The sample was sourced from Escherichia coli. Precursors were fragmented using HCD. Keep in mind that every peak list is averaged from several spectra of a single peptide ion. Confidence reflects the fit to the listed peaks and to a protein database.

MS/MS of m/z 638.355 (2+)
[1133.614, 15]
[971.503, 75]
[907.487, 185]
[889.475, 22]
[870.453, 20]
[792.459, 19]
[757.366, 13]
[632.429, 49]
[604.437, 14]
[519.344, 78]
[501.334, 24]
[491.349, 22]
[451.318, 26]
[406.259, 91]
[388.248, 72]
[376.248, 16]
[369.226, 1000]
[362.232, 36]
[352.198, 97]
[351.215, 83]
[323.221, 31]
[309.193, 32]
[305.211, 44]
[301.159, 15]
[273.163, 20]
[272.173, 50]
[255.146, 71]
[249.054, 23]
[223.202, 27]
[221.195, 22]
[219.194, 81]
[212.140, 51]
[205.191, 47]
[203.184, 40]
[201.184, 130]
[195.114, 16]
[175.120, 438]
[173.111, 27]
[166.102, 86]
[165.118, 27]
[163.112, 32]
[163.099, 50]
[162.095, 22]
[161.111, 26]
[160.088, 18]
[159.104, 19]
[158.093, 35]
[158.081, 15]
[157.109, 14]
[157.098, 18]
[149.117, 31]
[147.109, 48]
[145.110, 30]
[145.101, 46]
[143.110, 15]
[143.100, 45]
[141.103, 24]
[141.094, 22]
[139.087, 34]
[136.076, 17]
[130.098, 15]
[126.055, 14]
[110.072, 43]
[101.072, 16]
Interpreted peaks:
175.120: y1 +R
272.173: y2 +P
369.226: y3 +P
757.366: y6 +LC(+57.02)D
870.453: y7 +L
406.259: b1 +(+304.21)-T
519.344: b2 +L
632.429: b3 +L
792.459: b4 +C(+57.02)
907.487: b5 +D
157.109: y1-H2O
158.093: y1-NH3
255.146: y2-NH3
351.215: y3-H2O
352.198: y3-NH3
501.334: b2-H2O
889.475: b5-H2O
491.349: a2
604.437: a3
195.114: int. PP
305.211: cleaved tag
Call: (+304.21)-TLLC(+57.02)DPPR [secure]
Modified residues: an iTRAQ 8-plex tag on the N-terminus and carbamidomethylation on C4
Formula: C48[13C]7H94N15[15N]O16S
Theoretical neutral mass: 1274.6960 Da
Organism: Escherichia coli
Order taken from the database: none